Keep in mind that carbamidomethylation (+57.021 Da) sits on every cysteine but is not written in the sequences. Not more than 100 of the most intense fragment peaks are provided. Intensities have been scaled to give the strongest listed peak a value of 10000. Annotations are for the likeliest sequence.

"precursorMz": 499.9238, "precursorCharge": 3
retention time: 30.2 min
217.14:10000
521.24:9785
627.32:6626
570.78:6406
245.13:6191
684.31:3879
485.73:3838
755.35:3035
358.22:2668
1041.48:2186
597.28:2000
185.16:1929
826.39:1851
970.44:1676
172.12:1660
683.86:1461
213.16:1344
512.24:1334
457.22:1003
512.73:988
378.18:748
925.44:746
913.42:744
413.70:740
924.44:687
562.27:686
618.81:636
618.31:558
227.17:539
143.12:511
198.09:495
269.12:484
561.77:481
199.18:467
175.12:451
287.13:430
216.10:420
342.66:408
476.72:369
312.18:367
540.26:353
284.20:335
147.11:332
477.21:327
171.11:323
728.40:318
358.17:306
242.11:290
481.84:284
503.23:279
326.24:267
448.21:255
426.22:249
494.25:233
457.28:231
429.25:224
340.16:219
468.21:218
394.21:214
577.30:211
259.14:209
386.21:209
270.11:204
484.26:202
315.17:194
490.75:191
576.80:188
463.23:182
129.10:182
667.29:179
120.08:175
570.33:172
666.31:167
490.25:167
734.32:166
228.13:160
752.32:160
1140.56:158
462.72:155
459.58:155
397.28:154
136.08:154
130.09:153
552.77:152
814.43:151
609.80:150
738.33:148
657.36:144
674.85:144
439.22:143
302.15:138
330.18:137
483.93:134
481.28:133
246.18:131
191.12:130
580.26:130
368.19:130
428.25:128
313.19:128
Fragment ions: 143.12 VA-28 internal, 171.11 VA internal, 175.12 y1, 185.16 LV-28 internal, 198.09 AGS-18 internal, 199.18 LL-28 internal, 213.16 LV internal, 216.10 AGS internal, 217.14 a2, 227.17 LL internal, 228.13 VAG internal, 245.13 b2, 284.20 LVA internal, 287.13 AGSA internal, 312.18 y2, 315.17 VAGS internal, 326.24 LLV internal, 342.66 y6^2+, 358.22 b3, 378.18 y7^2+, 397.28 LLVA internal, 413.70 y8^2+, 426.22 y3, 448.21 y9-18^2+, 457.22 y9^2+, 457.28 b4, 476.72 y10-18^2+, 477.21 y10-17^2+, 485.73 y10^2+, 494.25 prec-17^3+, 512.24 y11-18^2+, 512.73 y11-17^2+, 521.24 y11^2+, 540.26 y4, 561.77 y12-18^2+, 562.27 y12-17^2+, 570.78 y12^2+, 580.26 y5-17, 597.28 y5, 618.31 y13-18^2+, 618.81 y13-17^2+, 627.32 y13^2+, 666.31 y6-18, 667.29 y6-17, 674.85 y14-18^2+, 683.86 y14^2+, 684.31 y6, 738.33 y7-17, 755.35 y7, 826.39 y8, 913.42 y9, 970.44 y10, 1041.48 y11, 1140.56 y12
Potential peptides: {"MLLVAGSAASGNNHR": "99%"}
Modified residues: none; Error: -1.5 ppm; Intensity explained: 88%; Bond coverage: 14 of 14; Neutral mass: 1496.750 Da; Order not shown by the fragments: none

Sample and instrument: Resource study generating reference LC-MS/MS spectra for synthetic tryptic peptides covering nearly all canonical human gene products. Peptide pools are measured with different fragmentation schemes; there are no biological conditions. Sample details: run type: standard. Fragmentation method: HCD. Material: synthetic peptides.